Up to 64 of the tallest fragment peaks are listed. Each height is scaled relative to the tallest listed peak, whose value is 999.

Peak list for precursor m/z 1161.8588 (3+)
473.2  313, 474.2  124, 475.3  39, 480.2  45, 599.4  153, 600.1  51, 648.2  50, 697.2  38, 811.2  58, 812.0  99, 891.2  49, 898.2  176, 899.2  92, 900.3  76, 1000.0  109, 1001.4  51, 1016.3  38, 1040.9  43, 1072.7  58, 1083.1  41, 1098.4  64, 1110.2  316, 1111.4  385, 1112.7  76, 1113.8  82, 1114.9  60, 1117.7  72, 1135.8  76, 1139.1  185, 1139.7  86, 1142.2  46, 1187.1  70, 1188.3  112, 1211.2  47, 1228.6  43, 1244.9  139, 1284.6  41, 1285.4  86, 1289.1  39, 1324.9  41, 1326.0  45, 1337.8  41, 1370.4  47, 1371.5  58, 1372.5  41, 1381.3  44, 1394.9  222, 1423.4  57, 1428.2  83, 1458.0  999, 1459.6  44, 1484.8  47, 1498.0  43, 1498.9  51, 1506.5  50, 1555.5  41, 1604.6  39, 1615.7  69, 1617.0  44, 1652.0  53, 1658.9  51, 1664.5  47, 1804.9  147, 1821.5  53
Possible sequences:
* [TMT6plex]-YSPAYSPDPYYASESEYWTYHGS[Phospho]PK[TMT6plex]	0.98
Molecular formula: C154[13C]8H218N31[15N]2O51P
Monoisotopic mass: 3482.5426 Da
Mass error: +3.4 ppm
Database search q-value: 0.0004
Protein's organism: Mus musculus
Precursor neutral mass: 3482.555 Da
Residues the ladder does not order: Y1-S2, P3-A4, Y11-A12, S13-W18, T19-H21, G22-S23, P24-K25
Ion assignments:
  473.2 y2
  697.2 y4
  1098.4 y7
  1139.1 y16^2
  1244.9 y18^2
  480.2 b2
  648.2 b4
  811.2 b5
  898.2 b6
  1110.2 b8
  1370.4 b10
  1604.6 b12
  599.4 y4-98
  891.2 y13-98^2
  474.2 y2 isotope
  899.2 b6 isotope

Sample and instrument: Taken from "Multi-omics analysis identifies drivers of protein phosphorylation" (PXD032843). The sample was prepared from Mus musculus. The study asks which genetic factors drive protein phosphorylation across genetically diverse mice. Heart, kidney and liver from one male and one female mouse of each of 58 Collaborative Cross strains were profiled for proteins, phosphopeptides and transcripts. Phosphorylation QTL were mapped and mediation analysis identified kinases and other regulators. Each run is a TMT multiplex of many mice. Sample conditions: strain: Collaborative Cross strains (mixed in multiplex); material: liver; treatment: fasted 6 hours; extract: Fe-NTA phosphopeptide enrichment; multiplexed samples: male and female mice of 58 Collaborative Cross strains plus pooled reference. Protease: trypsin. The data were collected using CID fragmentation. Fragment masses are of low resolution, good to about 0.5 m/z.